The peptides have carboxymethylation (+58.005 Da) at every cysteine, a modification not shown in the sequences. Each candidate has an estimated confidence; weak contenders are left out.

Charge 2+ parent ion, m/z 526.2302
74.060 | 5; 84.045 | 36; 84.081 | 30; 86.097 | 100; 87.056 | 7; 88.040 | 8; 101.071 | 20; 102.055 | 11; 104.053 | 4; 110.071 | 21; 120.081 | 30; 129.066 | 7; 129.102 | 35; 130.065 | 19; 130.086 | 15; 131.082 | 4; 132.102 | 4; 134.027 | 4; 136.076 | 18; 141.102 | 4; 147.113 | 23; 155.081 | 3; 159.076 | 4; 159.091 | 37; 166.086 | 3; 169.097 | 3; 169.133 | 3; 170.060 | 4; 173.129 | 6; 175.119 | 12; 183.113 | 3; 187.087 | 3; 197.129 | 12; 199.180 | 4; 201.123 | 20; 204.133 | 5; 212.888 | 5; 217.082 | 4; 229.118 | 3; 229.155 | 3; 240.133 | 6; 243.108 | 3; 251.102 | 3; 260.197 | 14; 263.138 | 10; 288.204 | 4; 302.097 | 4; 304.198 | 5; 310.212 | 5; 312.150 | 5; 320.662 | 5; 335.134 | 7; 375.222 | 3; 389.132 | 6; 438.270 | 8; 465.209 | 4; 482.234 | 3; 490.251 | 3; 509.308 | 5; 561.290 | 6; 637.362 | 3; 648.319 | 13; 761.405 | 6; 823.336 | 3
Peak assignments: E-18 immonium 84.05, L/I immonium 86.10, N immonium 87.06, a1 88.04, E immonium 102.06, M immonium 104.05, y1 175.12, a2 201.12, b2 229.12, y6 823.34
Hits:
- DLNCLMER, likely, 65%

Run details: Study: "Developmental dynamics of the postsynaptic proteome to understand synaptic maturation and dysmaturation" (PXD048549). The study's record names Callithrix jacchus and Mus musculus. Experimental condition: health: normal; time: adult; extract: postsynaptic density fraction. enzyme=trypsin. Instrument: Q Exactive HF-X (fragmentation by HCD).